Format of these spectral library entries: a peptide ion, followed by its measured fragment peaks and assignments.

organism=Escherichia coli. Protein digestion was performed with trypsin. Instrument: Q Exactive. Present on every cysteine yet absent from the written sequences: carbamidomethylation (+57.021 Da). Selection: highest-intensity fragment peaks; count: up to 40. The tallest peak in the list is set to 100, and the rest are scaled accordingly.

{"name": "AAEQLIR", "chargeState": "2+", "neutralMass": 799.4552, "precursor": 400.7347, "peaks": {"56.050": 3, "69.293": 3, "70.066": 17, "72.081": 11, "84.045": [12, "imm(E-H2O)"], "84.081": 20, "86.097": [100, "imm(L/I)"], "101.071": [6, "imm(Q)"], "102.055": [19, "imm(E)"], "110.071": 14, "115.087": [53, "a2"], "115.094": 3, "127.086": 11, "129.066": 7, "129.102": 21, "130.086": 11, "136.076": 8, "138.055": 52, "143.081": [27, "b2"], "147.112": 18, "155.081": 9, "173.092": [3, "int. AE-CO"], "175.119": [24, "y1"], "186.087": 19, "197.128": 3, "199.180": 3, "201.087": [6, "int. AE"], "202.053": 8, "215.139": 10, "218.149": 12, "219.080": 4, "240.097": 8, "288.203": [9, "y2"], "317.194": 3, "331.235": 3, "353.182": 2, "529.347": [13, "y4"], "543.359": 3, "581.328": 3, "658.384": [10, "y5"]}}
Confidence: fairly confident, 85%

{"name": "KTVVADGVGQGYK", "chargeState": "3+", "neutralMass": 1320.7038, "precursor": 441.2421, "peaks": {"101.071": [5, "imm(Q)"], "110.072": 8, "129.102": [74, "y1-H2O"], "130.086": [17, "y1-NH3"], "136.076": [18, "imm(Y)"], "147.113": [29, "y1"], "155.118": 6, "157.097": [6, "int. GV"], "169.061": 7, "173.128": [5, "int. TV-CO"], "183.149": 11, "186.087": [24, "int. GQ"], "187.071": [10, "int. AD"], "193.097": 7, "201.123": [7, "int. TV"], "226.118": 20, "230.150": [6, "b2"], "243.108": [24, "int. GQG"], "285.192": 5, "297.155": 17, "310.175": [14, "y2"], "329.218": [9, "b3"], "361.149": 6, "367.197": [36, "y3"], "378.176": 10, "384.258": 5, "396.223": 7, "410.276": [5, "b4-H2O"], "428.286": [25, "b4"], "478.230": [10, "y4-NH3"], "499.323": [16, "b5"], "517.239": 6, "535.251": [6, "y5-NH3"], "552.277": [100, "y5"], "596.338": [5, "b6-H2O"], "614.345": [6, "b6"], "651.347": [6, "y6"], "653.361": [6, "b7-H2O"], "671.371": [23, "b7"], "708.370": [9, "y7"]}}
Confidence: confident, 99%

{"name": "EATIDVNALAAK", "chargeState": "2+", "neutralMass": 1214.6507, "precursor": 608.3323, "peaks": {"84.045": [8, "imm(E-H2O)"], "86.097": [100, "imm(L/I)"], "102.055": [9, "a1"], "130.086": [5, "y1-NH3"], "147.112": [16, "y1"], "155.082": 15, "169.134": 6, "173.092": [43, "a2"], "183.076": [17, "b2-H2O"], "187.144": [44, "int. TI-CO"], "201.087": [28, "b2"], "215.138": [7, "int. TI"], "218.150": [19, "y2"], "238.118": 5, "256.129": 6, "266.113": 7, "284.124": [30, "b3-H2O"], "289.187": [18, "y3"], "302.134": [6, "b3"], "330.165": [5, "int. TID"], "351.203": 29, "369.213": 8, "370.210": [5, "int. NALA"], "397.212": [5, "b4-H2O"], "400.181": [18, "int. DVNA"], "402.270": [8, "y4"], "473.311": [4, "y5"], "587.352": [19, "y6"], "686.417": [19, "y7"], "801.447": [57, "y8"], "914.523": [16, "y9"], "1015.578": [6, "y10"]}}
Confidence: confident, 99%